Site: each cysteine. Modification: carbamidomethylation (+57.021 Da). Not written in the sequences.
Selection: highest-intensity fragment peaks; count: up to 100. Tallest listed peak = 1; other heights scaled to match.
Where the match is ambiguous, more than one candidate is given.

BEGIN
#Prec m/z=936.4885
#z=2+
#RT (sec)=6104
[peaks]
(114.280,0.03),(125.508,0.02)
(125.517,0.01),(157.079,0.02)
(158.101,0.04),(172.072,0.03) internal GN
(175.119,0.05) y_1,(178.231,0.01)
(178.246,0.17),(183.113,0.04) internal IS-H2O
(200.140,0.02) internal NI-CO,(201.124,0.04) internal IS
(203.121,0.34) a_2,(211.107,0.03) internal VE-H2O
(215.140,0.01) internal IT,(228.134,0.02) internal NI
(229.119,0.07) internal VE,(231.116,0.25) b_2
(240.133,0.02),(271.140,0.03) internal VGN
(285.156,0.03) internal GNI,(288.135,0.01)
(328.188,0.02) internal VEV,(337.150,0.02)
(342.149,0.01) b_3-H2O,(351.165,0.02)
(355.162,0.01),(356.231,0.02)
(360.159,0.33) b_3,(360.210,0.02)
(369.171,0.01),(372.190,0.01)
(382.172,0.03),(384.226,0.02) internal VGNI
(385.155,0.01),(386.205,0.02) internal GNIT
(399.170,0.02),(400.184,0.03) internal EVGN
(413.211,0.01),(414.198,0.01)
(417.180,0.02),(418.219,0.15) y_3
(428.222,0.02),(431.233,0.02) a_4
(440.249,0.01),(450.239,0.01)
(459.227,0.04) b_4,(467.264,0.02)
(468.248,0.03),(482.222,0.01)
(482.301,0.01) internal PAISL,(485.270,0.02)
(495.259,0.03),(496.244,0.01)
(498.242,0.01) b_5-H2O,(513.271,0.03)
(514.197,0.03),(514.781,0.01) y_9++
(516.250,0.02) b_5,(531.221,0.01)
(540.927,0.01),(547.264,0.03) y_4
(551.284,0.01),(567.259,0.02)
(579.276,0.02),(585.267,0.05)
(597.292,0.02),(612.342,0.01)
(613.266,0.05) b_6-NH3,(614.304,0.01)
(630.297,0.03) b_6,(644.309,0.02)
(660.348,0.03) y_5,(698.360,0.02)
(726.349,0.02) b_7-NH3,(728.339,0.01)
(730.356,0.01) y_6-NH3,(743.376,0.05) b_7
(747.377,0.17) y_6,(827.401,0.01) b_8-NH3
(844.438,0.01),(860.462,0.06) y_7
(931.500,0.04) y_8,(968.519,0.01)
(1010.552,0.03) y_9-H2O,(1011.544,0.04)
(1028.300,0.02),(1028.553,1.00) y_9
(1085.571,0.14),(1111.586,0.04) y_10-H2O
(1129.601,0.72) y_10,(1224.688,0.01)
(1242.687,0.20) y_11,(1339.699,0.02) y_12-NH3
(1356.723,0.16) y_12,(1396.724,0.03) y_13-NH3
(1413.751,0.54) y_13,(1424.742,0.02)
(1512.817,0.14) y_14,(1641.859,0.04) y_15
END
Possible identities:
- MVEVGNITPAISLEGWR, 0.99
Chemical formula: C83H134N22O25S
Mass error: +0.7 ppm
Explained intensity: 80%
Cleavages seen: 14 of 16
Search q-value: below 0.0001

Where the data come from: The sample was sourced from Moorella thermoacetica ATCC 39073. Experimental condition: strain: ATCC 39073. Peptides were generated by digestion with trypsin. Fragmentation by HCD; spectra measured on Orbitrap Fusion Lumos.